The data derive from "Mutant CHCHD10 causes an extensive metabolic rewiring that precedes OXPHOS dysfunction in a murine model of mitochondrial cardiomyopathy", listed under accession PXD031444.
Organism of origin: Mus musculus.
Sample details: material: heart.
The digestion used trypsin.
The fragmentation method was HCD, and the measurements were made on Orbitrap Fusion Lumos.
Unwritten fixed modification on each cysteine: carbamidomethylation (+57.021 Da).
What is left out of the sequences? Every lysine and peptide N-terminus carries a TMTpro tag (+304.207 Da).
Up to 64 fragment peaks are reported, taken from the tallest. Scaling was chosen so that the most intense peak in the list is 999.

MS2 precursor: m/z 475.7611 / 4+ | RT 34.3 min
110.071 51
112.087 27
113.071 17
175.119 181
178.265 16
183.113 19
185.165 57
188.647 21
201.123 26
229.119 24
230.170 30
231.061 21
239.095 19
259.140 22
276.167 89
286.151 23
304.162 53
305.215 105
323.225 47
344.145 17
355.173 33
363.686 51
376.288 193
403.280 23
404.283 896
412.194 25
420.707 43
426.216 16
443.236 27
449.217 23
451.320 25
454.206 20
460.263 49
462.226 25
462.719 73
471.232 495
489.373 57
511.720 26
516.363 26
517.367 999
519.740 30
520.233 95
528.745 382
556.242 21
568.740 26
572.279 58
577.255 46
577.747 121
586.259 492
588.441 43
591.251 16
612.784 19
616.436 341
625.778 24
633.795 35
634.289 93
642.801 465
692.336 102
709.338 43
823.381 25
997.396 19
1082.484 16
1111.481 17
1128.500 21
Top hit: VLVLDDTNHERER 99%
Modifications: only the fixed ones
Molecular formula: C74[13C]7H135N23[15N]2O27
Theoretical neutral mass: 1899.0135 Da
Mass error: +1.0 ppm
Cleavages seen: 11 of 12
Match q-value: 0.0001
Organism: Mus musculus
Measured neutral mass: 1899.015 Da
Order not shown by the fragments: H9-E10
Ions assigned:
  175.119 y1
  304.162 y2
  460.263 y3
  363.686 y5 2+
  420.707 y6 2+
  471.232 y7 2+
  528.745 y8 2+
  586.259 y9 2+
  642.801 y10 2+
  692.336 y11 2+
  404.283 b1
  517.367 b2
  616.436 b3
  286.151 y2-H2O
  443.236 y3-NH3
  572.279 y4-NH3
  709.338 y5-NH3
  355.173 y5-NH3 2+
  823.381 y6-NH3
  412.194 y6-NH3 2+
  462.226 y7-H2O 2+
  462.719 y7-NH3 2+
  519.740 y8-H2O 2+
  520.233 y8-NH3 2+
  577.255 y9-H2O 2+
  577.747 y9-NH3 2+
  633.795 y10-H2O 2+
  634.289 y10-NH3 2+
  376.288 a1
  489.373 a2
  588.441 a3
  201.123 int LD-CO
  229.119 int LD
  231.061 int DD
  344.145 int LDD
  110.071 imm. H
  112.087 imm. R-NH3
  305.215 tag ion